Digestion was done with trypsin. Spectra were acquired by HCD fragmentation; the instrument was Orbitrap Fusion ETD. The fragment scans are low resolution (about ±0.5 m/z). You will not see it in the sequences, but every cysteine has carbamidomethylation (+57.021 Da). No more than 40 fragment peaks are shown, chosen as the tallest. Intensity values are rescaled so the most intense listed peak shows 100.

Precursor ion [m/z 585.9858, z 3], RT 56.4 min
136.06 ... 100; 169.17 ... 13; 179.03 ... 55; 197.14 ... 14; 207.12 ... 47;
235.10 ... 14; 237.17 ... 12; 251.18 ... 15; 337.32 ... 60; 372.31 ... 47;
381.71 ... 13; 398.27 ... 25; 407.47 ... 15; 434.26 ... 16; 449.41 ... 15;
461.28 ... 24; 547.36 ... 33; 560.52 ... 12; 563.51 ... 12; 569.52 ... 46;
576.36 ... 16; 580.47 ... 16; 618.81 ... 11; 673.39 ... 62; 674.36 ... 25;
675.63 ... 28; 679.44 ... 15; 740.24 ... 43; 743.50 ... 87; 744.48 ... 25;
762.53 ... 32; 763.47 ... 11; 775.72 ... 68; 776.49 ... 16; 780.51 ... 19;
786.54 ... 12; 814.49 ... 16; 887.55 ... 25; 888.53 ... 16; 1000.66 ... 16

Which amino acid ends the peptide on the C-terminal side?
Arginine, R.

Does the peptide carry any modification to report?
Yes, list carbamylation on the N-terminus.

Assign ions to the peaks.
y(4) at 461.28, y(5) at 576.36, y(6) at 673.39, y(6)^2 at 337.32, y(7) at 786.54, y(8) at 887.55, y(9) at 1000.66, y(10)^2 at 569.52, y(11)^2 at 618.81, y(12)^2 at 675.63, y(13)^2 at 740.24, y(14)^2 at 775.72, b(1) at 207.12, y(10)-18^2 at 560.52, a(1) at 179.03, Imm-Y at 136.06, y(6) 13C at 674.36, y(8) 13C at 888.53

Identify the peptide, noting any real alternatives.
(+43.01)-YAEIVHLTLPDGTKR (90%)

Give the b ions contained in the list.
b1.

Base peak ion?
The peak at m/z 136.06 belongs to Imm-Y, i.e. the immonium ion of tyrosine.

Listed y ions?
y4, y5, y6, y7, y8, y9, y10, y11, y12, y13 and y14.